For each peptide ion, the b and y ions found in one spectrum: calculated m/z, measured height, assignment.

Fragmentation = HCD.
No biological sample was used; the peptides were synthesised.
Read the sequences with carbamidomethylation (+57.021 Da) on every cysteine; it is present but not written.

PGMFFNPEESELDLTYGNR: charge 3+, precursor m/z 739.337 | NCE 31
155.081 133 <b2>
175.119 177 <y1>
286.122 190 <b3>
289.162 63 <y2>
305.651 6 <y5 2+>
346.183 522 <y3>
362.193 11 <y6 2+>
433.190 240 <b4>
509.247 941 <y4>
580.259 397 <b5>
610.294 999 <y5>
694.302 491 <b6>
723.378 727 <y6>
761.855 42 <y13 2+>
838.405 669 <y7>
892.410 12 <y15 2+>
920.397 148 <b8>
951.489 370 <y8>
1049.440 120 <b9>
1080.532 91 <y9>
1136.472 31 <b10>
1167.564 185 <y10>
1265.514 126 <b11>
1296.607 93 <y11>
1425.649 14 <y12>
1493.625 75 <b13>

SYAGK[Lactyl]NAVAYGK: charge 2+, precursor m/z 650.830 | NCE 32
147.113 191 <y1>
204.134 594 <y2>
251.103 999 <b2>
322.140 167 <b3>
347.164 6 <b6 2+>
367.198 444 <y3>
379.161 34 <b4>
382.682 2 <b7 2+>
438.235 595 <y4>
461.753 83 <y8 2+>
467.735 3 <b9 2+>
490.264 22 <y9 2+>
525.783 55 <y10 2+>
537.303 472 <y5>
579.277 18 <b5>
608.340 215 <y6>
722.383 443 <y7>
764.357 7 <b7>
922.499 130 <y8>
934.463 10 <b9>
979.521 499 <y9>
1050.558 519 <y10>
1097.526 3 <b10>
1154.548 8 <b11>

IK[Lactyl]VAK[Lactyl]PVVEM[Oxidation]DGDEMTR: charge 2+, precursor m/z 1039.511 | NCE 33
175.119 201 <y1>
276.167 28 <y2>
314.207 920 <b2>
407.207 33 <y3>
413.276 495 <b3>
484.313 205 <b4>
536.250 184 <y4>
684.429 93 <b5>
697.800 68 <y12 2+>
708.298 365 <y6>
797.858 50 <y13 2+>
823.325 63 <y7>
970.360 52 <y8>
1099.403 106 <y9>
1297.540 42 <y11>
1394.593 999 <y12>
1594.709 96 <y13>
1665.746 86 <y14>
1764.814 76 <y15>

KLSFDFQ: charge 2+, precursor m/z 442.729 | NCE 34
147.076 999 <y1>
242.186 191 <b2>
294.145 158 <y2>
296.160 27 <b5 2+>
329.218 141 <b3>
476.287 212 <b4>
591.314 669 <b5>
738.382 86 <b6>

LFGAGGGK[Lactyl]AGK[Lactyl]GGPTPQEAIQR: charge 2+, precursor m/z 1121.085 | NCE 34
175.119 317 <y1>
261.160 58 <b2>
303.178 181 <y2>
318.181 152 <b3>
416.262 180 <y3>
487.299 221 <y4>
577.302 108 <y11 2+>
616.341 135 <y5>
841.447 830 <y15 2+>
841.453 830 <y7>
1039.553 370 <y9>
1096.575 349 <y10>
1153.596 999 <y11>
1353.712 157 <y12>
1410.734 748 <y13>
1481.771 597 <y14>

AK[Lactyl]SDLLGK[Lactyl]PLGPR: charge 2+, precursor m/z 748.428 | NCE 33
175.119 288 <y1>
272.160 363 <b2>
329.193 167 <y3>
359.193 89 <b3>
474.219 76 <b4>
539.330 558 <y5>
587.304 97 <b5>
739.446 90 <y6>
796.468 999 <y7>
909.552 721 <y8>
1022.636 226 <y9>
1137.663 211 <y10>
1224.683 985 <b11>
1224.695 985 <y11>